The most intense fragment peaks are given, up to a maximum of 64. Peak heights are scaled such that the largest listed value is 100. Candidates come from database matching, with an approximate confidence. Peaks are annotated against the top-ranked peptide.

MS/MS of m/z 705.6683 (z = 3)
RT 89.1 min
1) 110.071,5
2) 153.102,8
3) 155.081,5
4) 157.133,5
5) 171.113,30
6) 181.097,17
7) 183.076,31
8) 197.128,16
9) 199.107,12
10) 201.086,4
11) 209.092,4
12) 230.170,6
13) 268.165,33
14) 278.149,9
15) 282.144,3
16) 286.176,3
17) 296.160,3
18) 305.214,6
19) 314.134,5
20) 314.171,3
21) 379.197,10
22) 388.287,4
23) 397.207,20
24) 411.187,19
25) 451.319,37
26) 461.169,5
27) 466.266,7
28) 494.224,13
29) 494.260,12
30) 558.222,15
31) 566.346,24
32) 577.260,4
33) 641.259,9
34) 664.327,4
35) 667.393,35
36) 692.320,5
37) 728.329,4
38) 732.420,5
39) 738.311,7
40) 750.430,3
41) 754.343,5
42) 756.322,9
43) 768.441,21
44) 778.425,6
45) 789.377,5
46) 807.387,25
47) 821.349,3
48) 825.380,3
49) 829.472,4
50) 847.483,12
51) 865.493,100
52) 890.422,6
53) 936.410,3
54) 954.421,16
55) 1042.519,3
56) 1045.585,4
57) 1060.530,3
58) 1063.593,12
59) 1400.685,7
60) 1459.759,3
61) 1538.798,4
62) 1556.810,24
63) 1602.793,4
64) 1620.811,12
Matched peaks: y1+ 451.319, y2+ 566.346, y3+ 667.393, y4+ 768.441, y5+ 865.493, y7+ 1063.593, y12+ 1620.811, b2+ 201.086, b3+ 314.171, y4-H2O+ 750.430, y5-H2O+ 847.483, y7-H2O+ 1045.585, y11-CH4SO+ 1459.759, y12-CH4SO+ 1556.810, y12-H2O+ 1602.793, b2-H2O+ 183.076, b3-H2O+ 296.160, b4-H3PO4+ 397.207, b5-H3PO4+ 494.260, b8-H3PO4+ 807.387, b9-H3PO4+ 954.421, a3+ 286.176, internal-PT-CO 171.113, internal-PT-H2O 181.097, internal-PT 199.107, internal-PTD 314.134, internal-PPTD 411.187, internal-PTDM(ox) 461.169, internal-PPTDM(ox) 558.222, whole tag 305.214
Hits:
#1 (ac)-SALT(ph)PPTDM(ox)PTPTTDK(tmtpro) | leaning, 80%
#2 (ac)-SALTPPT(ph)DM(ox)PTPTTDK(tmtpro) | doubtful, 15%
Positional isomers that this scan does not fully resolve.
Taxon: Rattus norvegicus
Neutral mass: 2113.983 Da

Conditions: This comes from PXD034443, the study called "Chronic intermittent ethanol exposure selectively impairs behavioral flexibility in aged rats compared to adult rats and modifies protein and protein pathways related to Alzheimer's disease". Sample from Rattus norvegicus. Sample details: material: hippocampus; time: aged (70 weeks old at start); extract: phosphopeptide enrichment; tmt mix: ethanol gavage and water gavage rats; fraction: 4. Enzymatic digestion was performed using trypsin. Data were collected on Q Exactive HF.